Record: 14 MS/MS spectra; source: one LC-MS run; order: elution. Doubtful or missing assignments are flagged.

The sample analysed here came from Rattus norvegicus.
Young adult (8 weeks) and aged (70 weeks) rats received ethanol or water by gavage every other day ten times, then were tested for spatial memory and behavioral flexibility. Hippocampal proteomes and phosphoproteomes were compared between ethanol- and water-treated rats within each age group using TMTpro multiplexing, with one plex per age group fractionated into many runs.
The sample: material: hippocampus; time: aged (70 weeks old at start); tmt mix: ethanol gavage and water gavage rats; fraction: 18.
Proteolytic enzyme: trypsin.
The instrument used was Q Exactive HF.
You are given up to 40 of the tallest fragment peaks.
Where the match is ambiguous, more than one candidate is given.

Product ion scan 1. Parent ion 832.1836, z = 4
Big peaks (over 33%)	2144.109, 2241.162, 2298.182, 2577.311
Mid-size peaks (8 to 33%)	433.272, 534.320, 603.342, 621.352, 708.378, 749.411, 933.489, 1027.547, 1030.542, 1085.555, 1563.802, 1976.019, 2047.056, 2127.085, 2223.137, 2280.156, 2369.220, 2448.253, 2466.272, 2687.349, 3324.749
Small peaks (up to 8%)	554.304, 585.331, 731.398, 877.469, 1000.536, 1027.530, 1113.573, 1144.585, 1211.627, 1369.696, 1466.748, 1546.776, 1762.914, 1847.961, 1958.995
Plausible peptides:
1. [TMTpro]-QTSQQ[Ammonia-loss]PAGPPAQQRPPPQGGPPQPGPGPQR	doubtful, 25%
2. [TMTpro]-QTSQQPAGPPAQ[Ammonia-loss]QRPPPQGGPPQPGPGPQR	doubtful, 5%
The peaks do not settle the modification site.
Peaks accounted for, taking the likeliest candidate: 554.304 (y5) | 708.378 (y7) | 933.489 (y9) | 1030.542 (y10) | 1144.585 (y12) | 1369.696 (y14) | 1466.748 (y15) | 1563.802 (y16) | 1847.961 (y18) | 1976.019 (y19) | 2047.056 (y20) | 2144.109 (y21) | 2241.162 (y22) | 2298.182 (y23) | 2369.220 (y24) | 2466.272 (y25) | 2577.311 (y26) | 433.272 (b1) | 534.320 (b2) | 621.352 (b3) | 749.411 (b4) | 1085.555 (b8) | 1762.914 (b14) | 1027.547 (b17^2+) | 1546.776 (y16-17) | 1958.995 (y19-17) | 2127.085 (y21-17) | 603.342 (b3-18) | 731.398 (b4-18)

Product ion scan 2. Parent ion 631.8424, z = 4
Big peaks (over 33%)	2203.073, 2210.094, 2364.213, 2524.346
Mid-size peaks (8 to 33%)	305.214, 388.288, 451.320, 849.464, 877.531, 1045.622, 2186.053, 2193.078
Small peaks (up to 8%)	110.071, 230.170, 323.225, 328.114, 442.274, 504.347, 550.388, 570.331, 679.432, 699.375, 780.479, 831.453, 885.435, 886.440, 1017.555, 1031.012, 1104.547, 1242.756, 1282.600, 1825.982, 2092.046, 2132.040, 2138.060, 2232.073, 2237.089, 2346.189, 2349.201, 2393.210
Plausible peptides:
1. [TMTpro]-HQEGEIFDTEK[TMTpro]EK[TMTpro], carrying a sodium ion in place of a proton (+21.982 Da) at an undetermined site	tentative, 40%
Peaks accounted for: 451.320 (y1) | 1242.756 (y5) | 1825.982 (y10) | 442.274 (b1) | 570.331 (b2) | 699.375 (b3) | 885.435 (b5) | 1282.600 (b8) | 2524.346 (p) | 110.071 (H immonium) | 305.214 (tag ion)

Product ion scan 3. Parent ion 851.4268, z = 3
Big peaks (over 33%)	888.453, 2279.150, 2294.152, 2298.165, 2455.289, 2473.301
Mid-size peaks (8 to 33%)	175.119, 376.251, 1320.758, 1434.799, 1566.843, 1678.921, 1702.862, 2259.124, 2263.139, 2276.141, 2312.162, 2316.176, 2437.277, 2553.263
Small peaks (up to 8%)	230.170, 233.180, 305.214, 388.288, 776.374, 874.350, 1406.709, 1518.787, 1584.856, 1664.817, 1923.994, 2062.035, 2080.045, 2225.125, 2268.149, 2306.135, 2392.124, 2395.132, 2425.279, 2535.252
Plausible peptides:
1. [TMTpro]-AS[Phospho]SEDMLNK[TMTpro]PGSASSGVAR	tentative, 45%
2. [TMTpro]-ASS[Phospho]EDMLNK[TMTpro]PGSASSGVAR	tentative, 40%
The peaks do not settle the modification site.
Peaks accounted for, taking the likeliest candidate: 175.119 (y1) | 888.453 (y10) | 1320.758 (y11) | 1434.799 (y12) | 1678.921 (y14) | 376.251 (b1) | 874.350 (b5) | 1664.817 (b9) | 776.374 (b5-98) | 1566.843 (b9-98) | 305.214 (tag ion)

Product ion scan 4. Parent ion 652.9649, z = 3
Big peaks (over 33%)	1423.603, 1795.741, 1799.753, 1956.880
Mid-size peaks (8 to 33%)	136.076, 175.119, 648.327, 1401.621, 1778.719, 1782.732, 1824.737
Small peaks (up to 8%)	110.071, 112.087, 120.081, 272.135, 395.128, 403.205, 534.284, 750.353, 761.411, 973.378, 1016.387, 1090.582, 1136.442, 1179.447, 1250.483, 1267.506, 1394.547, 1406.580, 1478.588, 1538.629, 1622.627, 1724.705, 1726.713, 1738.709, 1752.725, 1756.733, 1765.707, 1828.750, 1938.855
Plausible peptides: unidentified

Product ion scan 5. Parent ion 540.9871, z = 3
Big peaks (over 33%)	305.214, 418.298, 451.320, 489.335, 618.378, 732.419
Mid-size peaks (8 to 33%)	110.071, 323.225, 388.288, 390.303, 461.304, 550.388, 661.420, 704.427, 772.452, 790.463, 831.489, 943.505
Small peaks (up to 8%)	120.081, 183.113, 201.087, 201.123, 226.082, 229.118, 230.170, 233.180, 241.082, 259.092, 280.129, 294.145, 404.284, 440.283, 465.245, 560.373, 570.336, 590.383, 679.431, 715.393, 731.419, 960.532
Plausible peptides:
1. [TMTpro]-IAENVEE[Dehydrated]VK[TMTpro]	leaning, 80%
2. [TMTpro]-IAENVE[Dehydrated]EVK[TMTpro]	doubtful, 5%
The peaks do not settle the modification site.
Peaks accounted for, taking the likeliest candidate: 451.320 (y1) | 550.388 (y2) | 661.420 (y3) | 790.463 (y4) | 418.298 (b1) | 489.335 (b2) | 618.378 (b3) | 732.419 (b4) | 831.489 (b5) | 960.532 (b6) | 772.452 (y4-18) | 715.393 (b4-17) | 943.505 (b6-17) | 390.303 (a1) | 590.383 (a3) | 704.427 (a4) | 201.087 (internal AE) | 201.123 (internal VE-28) | 229.118 (internal VE) | 241.082 (internal EE[Dehydrated]) | 305.214 (tag ion)

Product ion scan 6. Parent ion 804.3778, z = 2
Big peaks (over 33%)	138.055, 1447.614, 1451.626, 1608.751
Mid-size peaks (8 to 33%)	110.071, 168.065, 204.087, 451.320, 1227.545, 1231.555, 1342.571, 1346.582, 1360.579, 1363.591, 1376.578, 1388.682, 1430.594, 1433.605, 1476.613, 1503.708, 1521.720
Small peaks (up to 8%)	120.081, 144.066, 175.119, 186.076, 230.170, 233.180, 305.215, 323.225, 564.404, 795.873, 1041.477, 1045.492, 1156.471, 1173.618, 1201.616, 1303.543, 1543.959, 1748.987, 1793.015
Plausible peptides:
1. [TMTpro]-FGSNINLEADDS with a sodium ion in place of a proton (+21.982 Da); the site is not settled	tentative, 40%
Peaks accounted for: 1156.471 (y11) | 1201.616 (b8) | 1173.618 (a8) | 795.873 (p-17^2+) | 120.081 (F immonium) | 305.215 (tag ion)

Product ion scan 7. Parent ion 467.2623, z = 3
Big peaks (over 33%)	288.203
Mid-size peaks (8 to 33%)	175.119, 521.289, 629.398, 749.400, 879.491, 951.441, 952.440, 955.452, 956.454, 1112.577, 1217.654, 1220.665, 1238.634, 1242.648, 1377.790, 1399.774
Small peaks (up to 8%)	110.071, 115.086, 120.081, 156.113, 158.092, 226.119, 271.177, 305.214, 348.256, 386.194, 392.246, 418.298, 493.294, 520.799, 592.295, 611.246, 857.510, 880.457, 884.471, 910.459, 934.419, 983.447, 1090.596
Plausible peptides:
1. [TMTpro]-SELDLLDIR + a sodium ion in place of a proton (+21.982 Da) (site open)	leaning, 65%
2. [TMTpro]-SEIDLLDIR + a sodium ion in place of a proton (+21.982 Da) (site open)	doubtful, 25%
The I/L forms fit the peaks equally well.
Peaks accounted for, taking the likeliest candidate: 175.119 (y1) | 288.203 (y2) | 629.398 (y5) | 879.491 (y7) | 392.246 (b1) | 521.289 (b2) | 884.471 (b5) | 1112.577 (b7) | 158.092 (y1-17) | 271.177 (y2-17) | 493.294 (a2) | 1399.774 (p) | 305.214 (tag ion)

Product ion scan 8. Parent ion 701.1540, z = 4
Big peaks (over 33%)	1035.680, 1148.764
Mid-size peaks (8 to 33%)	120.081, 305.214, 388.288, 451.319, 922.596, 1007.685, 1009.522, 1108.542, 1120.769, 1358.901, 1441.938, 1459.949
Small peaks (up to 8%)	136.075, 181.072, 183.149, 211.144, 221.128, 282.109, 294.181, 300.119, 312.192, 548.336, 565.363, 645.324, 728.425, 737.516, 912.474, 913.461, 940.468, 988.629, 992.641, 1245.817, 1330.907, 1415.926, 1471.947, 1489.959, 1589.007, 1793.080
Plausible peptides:
1. [TMTpro]-K[TMTpro]QGLLPLTFADPS[Dehydrated]DYNK[TMTpro]	tentative, 50%
2. [TMTpro]-K[TMTpro]QGLLPLTFADPSD[Dehydrated]YNK[TMTpro]	tentative, 40%
The peaks do not settle the modification site.
Peaks accounted for, taking the likeliest candidate: 451.319 (y1) | 565.363 (y2) | 728.425 (y3) | 912.474 (y5) | 1009.522 (y6) | 737.516 (b1) | 922.596 (b3) | 1035.680 (b4) | 1148.764 (b5) | 1245.817 (b6) | 1358.901 (b7) | 1459.949 (b8) | 1793.080 (b11) | 548.336 (y2-17) | 1441.938 (b8-18) | 1589.007 (b9-18) | 1007.685 (a4) | 1120.769 (a5) | 1330.907 (a7) | 183.149 (internal LP-28) | 211.144 (internal LP) | 282.109 (internal DPS[Dehydrated]) | 294.181 (internal PLT-18) | 312.192 (internal PLT) | 645.324 (internal PLTFAD) | 120.081 (F immonium) | 136.075 (Y immonium) | 305.214 (tag ion)

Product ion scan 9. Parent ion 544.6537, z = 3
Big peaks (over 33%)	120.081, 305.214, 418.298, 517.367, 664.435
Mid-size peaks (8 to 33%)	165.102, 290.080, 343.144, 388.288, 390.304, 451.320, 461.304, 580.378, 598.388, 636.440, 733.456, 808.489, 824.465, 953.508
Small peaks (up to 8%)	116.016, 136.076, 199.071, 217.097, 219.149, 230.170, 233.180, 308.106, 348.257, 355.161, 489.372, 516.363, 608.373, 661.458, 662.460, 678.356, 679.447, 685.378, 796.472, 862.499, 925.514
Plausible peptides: not identified

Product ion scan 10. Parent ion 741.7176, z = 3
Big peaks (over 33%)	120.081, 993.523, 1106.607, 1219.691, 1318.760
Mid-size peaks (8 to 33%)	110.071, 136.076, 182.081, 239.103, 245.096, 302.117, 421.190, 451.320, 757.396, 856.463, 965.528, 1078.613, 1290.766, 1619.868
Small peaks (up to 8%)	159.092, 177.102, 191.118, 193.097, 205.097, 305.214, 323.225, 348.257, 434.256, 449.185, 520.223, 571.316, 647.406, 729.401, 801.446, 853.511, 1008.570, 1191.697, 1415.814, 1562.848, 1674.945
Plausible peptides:
1. [TMTpro]-EHWVHILVPM[Oxidation]GFAFGY	leaning, 80%
2. [TMTpro]-EHWVHILVP[Oxidation]MGFAFGY	doubtful, 15%
The peaks do not settle the modification site.
Peaks accounted for, taking the likeliest candidate: 182.081 (y1) | 239.103 (y2) | 434.256 (b1) | 571.316 (b2) | 757.396 (b3) | 856.463 (b4) | 993.523 (b5) | 1106.607 (b6) | 1219.691 (b7) | 1318.760 (b8) | 1415.814 (b9) | 1562.848 (b10) | 1619.868 (b11) | 729.401 (a3) | 965.528 (a5) | 1078.613 (a6) | 1191.697 (a7) | 1290.766 (a8) | 177.102 (internal GF-28) | 205.097 (internal GF) | 245.096 (internal PM[Oxidation]) | 302.117 (internal PM[Oxidation]G) | 449.185 (internal PM[Oxidation]GF) | 520.223 (internal PM[Oxidation]GFA) | 110.071 (H immonium) | 120.081 (F immonium) | 136.076 (Y immonium) | 159.092 (W immonium) | 305.214 (tag ion)

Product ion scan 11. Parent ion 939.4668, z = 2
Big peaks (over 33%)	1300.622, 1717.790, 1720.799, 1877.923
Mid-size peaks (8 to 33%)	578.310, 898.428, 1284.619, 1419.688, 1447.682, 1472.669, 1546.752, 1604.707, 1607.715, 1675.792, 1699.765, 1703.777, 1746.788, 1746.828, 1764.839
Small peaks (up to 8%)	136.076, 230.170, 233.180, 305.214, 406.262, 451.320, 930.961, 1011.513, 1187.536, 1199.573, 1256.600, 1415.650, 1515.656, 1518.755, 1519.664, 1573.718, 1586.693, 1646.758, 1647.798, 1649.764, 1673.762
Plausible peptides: not identified

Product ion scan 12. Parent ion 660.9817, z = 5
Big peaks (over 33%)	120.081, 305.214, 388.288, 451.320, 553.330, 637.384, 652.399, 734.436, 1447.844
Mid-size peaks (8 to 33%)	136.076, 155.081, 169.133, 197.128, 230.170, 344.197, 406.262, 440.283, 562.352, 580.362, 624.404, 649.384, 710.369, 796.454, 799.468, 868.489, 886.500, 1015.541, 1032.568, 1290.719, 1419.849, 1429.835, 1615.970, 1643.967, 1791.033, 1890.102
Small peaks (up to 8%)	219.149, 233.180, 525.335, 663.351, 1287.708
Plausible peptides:
1. [TMTpro]-TFVFSEK[TMTpro]PVFVYGLLTEPGEK[TMTpro] picked at isotope +1	confident, 99%
Modified residues: a TMTpro tag on the N-terminus, a TMTpro tag on K7 and a TMTpro tag on K21
Calculated monoisotopic mass: 3298.8675 Da
Peaks accounted for: 451.320 (y1) | 580.362 (y2) | 637.384 (y3) | 734.436 (y4) | 406.262 (b1) | 553.330 (b2) | 652.399 (b3) | 799.468 (b4) | 886.500 (b5) | 1015.541 (b6) | 1447.844 (b7) | 1643.967 (b9) | 1791.033 (b10) | 1890.102 (b11) | 562.352 (y2-18) | 868.489 (b5-18) | 1429.835 (b7-18) | 525.335 (a2) | 624.404 (a3) | 1419.849 (a7) | 1615.970 (a9) | 155.081 (internal PG) | 169.133 (internal PV-28) | 197.128 (internal PV) | 344.197 (internal PVF) | 649.384 (internal SEK[TMTpro]) | 663.351 (internal PVFVYG) | 796.454 (internal FSEK[TMTpro]) | 120.081 (F immonium) | 136.076 (Y immonium) | 305.214 (tag ion)

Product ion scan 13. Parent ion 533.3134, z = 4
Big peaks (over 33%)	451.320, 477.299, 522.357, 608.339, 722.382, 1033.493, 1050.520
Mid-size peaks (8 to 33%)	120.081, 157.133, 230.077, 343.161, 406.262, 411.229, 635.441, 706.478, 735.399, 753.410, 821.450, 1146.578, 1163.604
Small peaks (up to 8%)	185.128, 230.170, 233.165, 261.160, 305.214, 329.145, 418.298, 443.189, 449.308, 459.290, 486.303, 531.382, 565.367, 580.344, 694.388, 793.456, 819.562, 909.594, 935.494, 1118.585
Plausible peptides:
1. [TMTpro]-TAMNVNDLFLAIAK[TMTpro] picked at isotope +1	confident, 99%
Modified residues: a TMTpro tag on the N-terminus and a TMTpro tag on K14
Calculated monoisotopic mass: 2128.2211 Da
Peaks accounted for: 451.320 (y1) | 522.357 (y2) | 635.441 (y3) | 706.478 (y4) | 819.562 (y5) | 406.262 (b1) | 477.299 (b2) | 608.339 (b3) | 722.382 (b4) | 821.450 (b5) | 935.494 (b6) | 1050.520 (b7) | 1163.604 (b8) | 459.290 (b2-18) | 1033.493 (b7-17) | 1146.578 (b8-17) | 449.308 (a2) | 580.344 (a3) | 694.388 (a4) | 793.456 (a5) | 157.133 (internal LA-28) | 185.128 (internal LA) | 230.077 (internal ND) | 233.165 (internal LF-28) | 261.160 (internal LF) | 329.145 (internal VND) | 343.161 (internal NDL) | 443.189 (internal NVND) | 120.081 (F immonium) | 305.214 (tag ion)

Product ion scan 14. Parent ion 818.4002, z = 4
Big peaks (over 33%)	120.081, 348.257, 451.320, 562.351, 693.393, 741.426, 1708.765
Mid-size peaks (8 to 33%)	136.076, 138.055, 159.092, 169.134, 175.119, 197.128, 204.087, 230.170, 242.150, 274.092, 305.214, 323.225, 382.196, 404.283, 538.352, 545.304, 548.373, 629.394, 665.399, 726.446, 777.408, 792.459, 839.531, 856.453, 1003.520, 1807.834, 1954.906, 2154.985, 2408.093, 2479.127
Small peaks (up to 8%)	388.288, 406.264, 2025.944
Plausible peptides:
1. [TMTpro]-TVGMVAGDEETYEVFAELFDPVIQER and a sodium ion in place of a proton (+21.982 Da), position not fixed by the fragments	fairly confident, 90%
Peaks accounted for: 175.119 (y1) | 545.304 (y4) | 741.426 (y6) | 856.453 (y7) | 1003.520 (y8) | 2408.093 (y20) | 2479.127 (y21) | 406.264 (b1) | 562.351 (b3) | 693.393 (b4) | 792.459 (b5) | 1708.765 (b13) | 1807.834 (b14) | 1954.906 (b15) | 2025.944 (b16) | 2154.985 (b17) | 665.399 (a4) | 169.134 (internal PV-28) | 197.128 (internal PV) | 242.150 (internal IQ) | 120.081 (F immonium) | 136.076 (Y immonium) | 305.214 (tag ion)